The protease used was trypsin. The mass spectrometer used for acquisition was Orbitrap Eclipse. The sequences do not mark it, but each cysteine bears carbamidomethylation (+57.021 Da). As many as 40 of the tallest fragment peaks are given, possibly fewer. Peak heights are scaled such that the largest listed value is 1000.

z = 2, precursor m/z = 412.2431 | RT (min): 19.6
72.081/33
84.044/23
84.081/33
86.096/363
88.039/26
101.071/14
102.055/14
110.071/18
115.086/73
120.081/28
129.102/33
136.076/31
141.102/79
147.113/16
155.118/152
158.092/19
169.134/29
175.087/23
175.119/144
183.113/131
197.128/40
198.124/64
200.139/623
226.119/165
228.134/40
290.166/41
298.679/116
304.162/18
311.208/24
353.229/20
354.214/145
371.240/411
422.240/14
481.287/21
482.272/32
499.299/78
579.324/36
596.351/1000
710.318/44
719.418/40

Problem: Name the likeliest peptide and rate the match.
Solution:
  NIPQPVR (99%)

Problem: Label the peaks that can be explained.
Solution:
y1	175.12
y3	371.24
y4	499.30
y5	596.35
y5++	298.68
b2	228.13
y1-NH3	158.09
y3-H2O	353.23
y3-NH3	354.21
y4-H2O	481.29
y4-NH3	482.27
y5-NH3	579.32
y5-NH3++	290.17
a2	200.14
int PV-CO	169.13
int PV	197.13
int PQ-CO	198.12
int PQ	226.12
int PQPV	422.24
imm V	72.08
imm Q-NH3	84.04
imm L/I	86.10
imm Q	101.07

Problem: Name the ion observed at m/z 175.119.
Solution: What appears at m/z 175.119 is y1, namely the last residue (R), charge 1+.